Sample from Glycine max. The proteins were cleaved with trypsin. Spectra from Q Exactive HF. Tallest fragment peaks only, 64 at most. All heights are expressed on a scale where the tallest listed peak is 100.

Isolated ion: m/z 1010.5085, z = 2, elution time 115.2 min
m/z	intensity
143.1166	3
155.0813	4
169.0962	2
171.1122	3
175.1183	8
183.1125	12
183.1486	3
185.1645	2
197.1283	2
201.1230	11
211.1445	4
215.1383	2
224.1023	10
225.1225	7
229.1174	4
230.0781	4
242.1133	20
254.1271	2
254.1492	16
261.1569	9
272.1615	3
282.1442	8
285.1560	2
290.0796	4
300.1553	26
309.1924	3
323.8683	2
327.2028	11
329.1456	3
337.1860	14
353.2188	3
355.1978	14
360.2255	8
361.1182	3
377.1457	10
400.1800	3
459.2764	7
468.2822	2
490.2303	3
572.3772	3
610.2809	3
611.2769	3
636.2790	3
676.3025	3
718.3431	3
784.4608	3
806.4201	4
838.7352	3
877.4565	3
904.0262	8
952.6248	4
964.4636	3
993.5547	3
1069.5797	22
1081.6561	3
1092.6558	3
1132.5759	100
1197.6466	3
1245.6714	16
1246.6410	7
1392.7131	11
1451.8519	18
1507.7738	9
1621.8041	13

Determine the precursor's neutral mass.
2019.002 Da [(m/z − 1.00728) × 2].

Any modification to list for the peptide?
Negative.

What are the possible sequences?
EVAVNDFLPASAAFEAVNR
Probability correct: 0.99

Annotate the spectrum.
{"169.10": "internal PA", "171.11": "internal VA", "175.12": "y1+", "183.15": "internal LP-CO", "201.12": "a2+", "211.14": "internal LP", "229.12": "b2+", "230.08": "internal ND", "272.16": "a3+", "282.14": "b3-H2O+", "285.16": "internal AVN", "300.16": "b3+", "329.15": "internal VND", "377.15": "internal NDF", "459.28": "y4+", "490.23": "internal NDFL", "610.28": "b6-H2O+", "611.28": "b6-NH3+", "718.34": "y6-NH3+", "806.42": "y7+", "877.46": "y8+", "1132.58": "y11+", "1245.67": "y12+", "1392.71": "y13+", "1507.77": "y14+", "1621.80": "y15+"}

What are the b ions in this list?
b2 and b3.

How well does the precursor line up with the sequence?
The m/z calculates to 1010.5104, so the error is -1.8 ppm.